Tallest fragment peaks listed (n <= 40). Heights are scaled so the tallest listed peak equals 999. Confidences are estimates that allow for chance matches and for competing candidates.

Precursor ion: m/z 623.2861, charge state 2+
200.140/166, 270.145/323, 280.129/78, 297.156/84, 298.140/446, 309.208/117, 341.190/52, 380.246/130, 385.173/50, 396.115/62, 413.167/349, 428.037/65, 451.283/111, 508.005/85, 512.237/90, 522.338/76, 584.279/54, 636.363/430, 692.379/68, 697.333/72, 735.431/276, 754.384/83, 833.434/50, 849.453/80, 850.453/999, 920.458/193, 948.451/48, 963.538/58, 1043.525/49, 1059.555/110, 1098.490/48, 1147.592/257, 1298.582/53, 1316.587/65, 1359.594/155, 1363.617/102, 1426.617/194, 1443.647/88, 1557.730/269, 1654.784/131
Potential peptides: {"S(ph)DIDVNAAASAK(+4)": "99%"}
Share of listed intensity explained: 50%
Backbone bonds with an ion: 7 of 11
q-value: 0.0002
From protein: CLIP-associating protein 1 (CLASP1, Q7Z460)
Position in protein: 600-611
Organism: Homo sapiens
Observed mass: 1244.558 Da
Order not shown by the fragments: S1-D2, N6-A7, S10-K12
Annotated peaks: 298.140 is b3-H3PO4, 309.208 is y3, 380.246 is y4, 396.115 is b3, 413.167 is b4-H3PO4, 451.283 is y5, 512.237 is b5-H3PO4, 636.363 is y7, 735.431 is y8, 833.434 is y9-NH3, 850.453 is y9, 963.538 is y10

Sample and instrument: The sample under study is from Homo sapiens. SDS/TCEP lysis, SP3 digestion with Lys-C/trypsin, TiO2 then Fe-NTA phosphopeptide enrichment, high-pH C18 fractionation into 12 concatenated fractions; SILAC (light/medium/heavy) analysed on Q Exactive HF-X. enzyme=trypsin. The instrument in this experiment was Q Exactive HF-X. Processing: isotope clusters collapsed and converted to charge 1; other peaks left as measured.